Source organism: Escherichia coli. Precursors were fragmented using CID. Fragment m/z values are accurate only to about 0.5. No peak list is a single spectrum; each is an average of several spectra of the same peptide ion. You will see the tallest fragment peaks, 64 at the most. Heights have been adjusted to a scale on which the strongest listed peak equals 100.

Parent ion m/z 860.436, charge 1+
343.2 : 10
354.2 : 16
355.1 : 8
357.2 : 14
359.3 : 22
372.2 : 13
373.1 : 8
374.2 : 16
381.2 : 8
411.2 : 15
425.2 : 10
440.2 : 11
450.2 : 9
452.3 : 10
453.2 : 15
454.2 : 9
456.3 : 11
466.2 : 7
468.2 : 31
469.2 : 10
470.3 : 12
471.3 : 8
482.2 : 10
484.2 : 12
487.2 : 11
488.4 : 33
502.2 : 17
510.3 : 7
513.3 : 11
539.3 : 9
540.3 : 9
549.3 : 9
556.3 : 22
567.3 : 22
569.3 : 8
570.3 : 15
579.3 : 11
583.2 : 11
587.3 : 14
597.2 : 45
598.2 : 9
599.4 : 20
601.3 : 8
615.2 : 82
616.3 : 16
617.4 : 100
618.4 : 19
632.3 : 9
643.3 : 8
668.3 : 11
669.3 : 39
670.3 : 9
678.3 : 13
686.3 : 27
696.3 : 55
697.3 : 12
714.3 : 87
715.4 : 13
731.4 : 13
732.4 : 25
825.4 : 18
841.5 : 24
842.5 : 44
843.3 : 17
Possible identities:
- GADEELVK 0.99
Mods: none | Molecular formula: C36H61N9O15 | Explained intensity: 52% | Bond coverage: 6 of 7 | Protein: Elongation factor Ts (tsf, P0A6P1) | Taxon: Escherichia coli
Labelled peaks:
m/z 359.3: y3
m/z 488.4: y4
m/z 617.4: y5
m/z 732.4: y6
m/z 502.2: b5
m/z 615.2: b6
m/z 714.3: b7
m/z 470.3: y4-18
m/z 599.4: y5-18
m/z 484.2: b5-18
m/z 597.2: b6-18
m/z 696.3: b7-18
m/z 587.3: a6
m/z 842.5: prec-18
m/z 598.2: b6-18 M+1
m/z 616.3: b6 M+1
m/z 618.4: y5 M+1
m/z 697.3: b7-18 M+1
m/z 715.4: b7 M+1